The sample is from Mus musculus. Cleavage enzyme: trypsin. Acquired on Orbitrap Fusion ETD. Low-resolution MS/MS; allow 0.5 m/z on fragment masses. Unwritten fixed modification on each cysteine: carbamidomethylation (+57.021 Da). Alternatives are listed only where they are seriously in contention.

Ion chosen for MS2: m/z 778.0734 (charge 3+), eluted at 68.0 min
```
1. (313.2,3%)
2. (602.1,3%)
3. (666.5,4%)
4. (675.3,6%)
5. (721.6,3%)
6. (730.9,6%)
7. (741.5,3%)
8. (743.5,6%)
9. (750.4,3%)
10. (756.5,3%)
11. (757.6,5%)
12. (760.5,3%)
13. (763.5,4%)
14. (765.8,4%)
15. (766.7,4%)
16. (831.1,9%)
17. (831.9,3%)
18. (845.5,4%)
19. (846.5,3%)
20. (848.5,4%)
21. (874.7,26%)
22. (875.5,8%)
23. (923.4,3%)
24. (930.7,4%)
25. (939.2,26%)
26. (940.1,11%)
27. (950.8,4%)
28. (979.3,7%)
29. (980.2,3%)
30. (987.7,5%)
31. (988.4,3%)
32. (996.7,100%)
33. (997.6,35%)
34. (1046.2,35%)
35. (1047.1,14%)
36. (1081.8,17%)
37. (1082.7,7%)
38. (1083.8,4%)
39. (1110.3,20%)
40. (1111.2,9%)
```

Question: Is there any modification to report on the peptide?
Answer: Nope.

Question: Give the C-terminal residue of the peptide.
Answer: Lysine, K.

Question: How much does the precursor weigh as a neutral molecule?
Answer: It comes to 2331.198 Da, via (m/z − 1.00728) × 3.

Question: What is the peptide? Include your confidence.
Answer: LGAVDESLSEETQKAVLQWTK, probability 0.99

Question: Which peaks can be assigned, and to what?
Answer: 602.1 (y10^2), 666.5 (y11^2), 675.3 (y5), 730.9 (y12^2), 756.5 (y6-H2O), 831.1 (y14^2), 845.5 (y7), 874.7 (y15^2), 939.2 (y16^2), 996.7 (y17^2), 1046.2 (y18^2), 1081.8 (y19^2), 1110.3 (y20^2)

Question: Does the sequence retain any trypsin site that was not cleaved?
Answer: 1 altogether: after K14.

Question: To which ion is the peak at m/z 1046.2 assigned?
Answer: m/z 1046.2 is identified as y18^2, representing the last 18 residues (VDESLSEETQKAVLQWTK), charge 2+.

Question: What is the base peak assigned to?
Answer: m/z: 996.7 | Ion: y17^2 | Description: the last 17 residues (DESLSEETQKAVLQWTK), charge 2+

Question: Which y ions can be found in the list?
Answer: y5, y7, y10, y11, y12, y14, y15, y16, y17, y18, y19 and y20.